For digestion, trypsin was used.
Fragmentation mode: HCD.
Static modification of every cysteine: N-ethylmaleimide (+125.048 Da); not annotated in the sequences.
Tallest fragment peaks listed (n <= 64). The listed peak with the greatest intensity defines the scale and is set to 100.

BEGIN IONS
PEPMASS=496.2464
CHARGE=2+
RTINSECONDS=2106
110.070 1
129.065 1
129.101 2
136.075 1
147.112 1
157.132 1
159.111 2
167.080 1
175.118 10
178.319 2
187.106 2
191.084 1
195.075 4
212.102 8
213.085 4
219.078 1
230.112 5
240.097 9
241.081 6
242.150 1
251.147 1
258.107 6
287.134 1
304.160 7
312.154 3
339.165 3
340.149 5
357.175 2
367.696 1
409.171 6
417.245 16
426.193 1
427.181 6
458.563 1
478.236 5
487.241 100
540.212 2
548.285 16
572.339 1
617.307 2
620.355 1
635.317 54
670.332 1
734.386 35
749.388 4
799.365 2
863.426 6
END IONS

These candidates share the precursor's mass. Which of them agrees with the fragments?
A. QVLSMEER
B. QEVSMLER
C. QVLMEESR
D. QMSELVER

B

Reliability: firm
Marked peaks: 175.118 -> y1; 304.160 -> y2; 417.245 -> y3; 548.285 -> y4; 635.317 -> y5; 734.386 -> y6; 367.696 -> y6²⁺; 863.426 -> y7; 258.107 -> b2; 357.175 -> b3; 287.134 -> y2-NH3; 617.307 -> y5-H2O; 240.097 -> b2-H2O; 241.081 -> b2-NH3; 339.165 -> b3-H2O; 340.149 -> b3-NH3; 426.193 -> b4-H2O; 427.181 -> b4-NH3; 799.365 -> b7-H2O; 230.112 -> a2; 487.241 -> parent-H2O²⁺; 159.111 -> int(VS-CO); 187.106 -> int(VS); 191.084 -> int(SM-CO); 219.078 -> int(SM)